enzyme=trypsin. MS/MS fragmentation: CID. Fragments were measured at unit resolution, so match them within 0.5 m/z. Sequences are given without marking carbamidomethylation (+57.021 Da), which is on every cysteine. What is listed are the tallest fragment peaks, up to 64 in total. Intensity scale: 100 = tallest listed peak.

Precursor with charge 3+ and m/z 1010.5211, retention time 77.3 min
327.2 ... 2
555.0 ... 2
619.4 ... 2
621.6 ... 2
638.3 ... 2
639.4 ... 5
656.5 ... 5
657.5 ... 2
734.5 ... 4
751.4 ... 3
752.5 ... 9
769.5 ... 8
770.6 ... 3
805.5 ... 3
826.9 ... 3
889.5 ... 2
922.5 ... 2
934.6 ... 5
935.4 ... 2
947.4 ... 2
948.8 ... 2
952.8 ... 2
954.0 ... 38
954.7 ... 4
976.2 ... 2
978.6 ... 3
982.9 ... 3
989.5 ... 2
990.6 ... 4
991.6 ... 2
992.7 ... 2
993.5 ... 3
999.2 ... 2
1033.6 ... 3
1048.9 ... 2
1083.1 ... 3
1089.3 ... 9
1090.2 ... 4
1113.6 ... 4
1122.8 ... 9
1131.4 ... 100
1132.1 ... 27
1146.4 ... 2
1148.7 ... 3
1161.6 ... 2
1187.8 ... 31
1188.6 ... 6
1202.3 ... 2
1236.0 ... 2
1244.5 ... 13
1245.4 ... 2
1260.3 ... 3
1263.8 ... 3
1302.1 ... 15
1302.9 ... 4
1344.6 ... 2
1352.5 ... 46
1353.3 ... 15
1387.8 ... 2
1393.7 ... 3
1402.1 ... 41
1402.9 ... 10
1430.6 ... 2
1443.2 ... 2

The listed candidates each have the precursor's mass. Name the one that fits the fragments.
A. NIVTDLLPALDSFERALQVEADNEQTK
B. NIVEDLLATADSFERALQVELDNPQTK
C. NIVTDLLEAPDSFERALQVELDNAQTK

A, which is NIVTDLLPALDSFERALQVEADNEQTK.

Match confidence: 99%
Ion assignments: {"327.2": "b3", "619.4": "y5", "639.4": "b6-NH3", "656.5": "b6", "657.5": "b6 iso1", "734.5": "y6", "752.5": "b7-NH3", "769.5": "b7", "770.6": "b7 iso1", "805.5": "y7", "889.5": "y15++", "934.6": "y8", "935.4": "y8 iso1", "1033.6": "y9", "1048.9": "b19++", "1131.4": "y20++", "1187.8": "y21++", "1244.5": "y22++", "1302.1": "y23++", "1352.5": "y24++", "1402.1": "y25++"}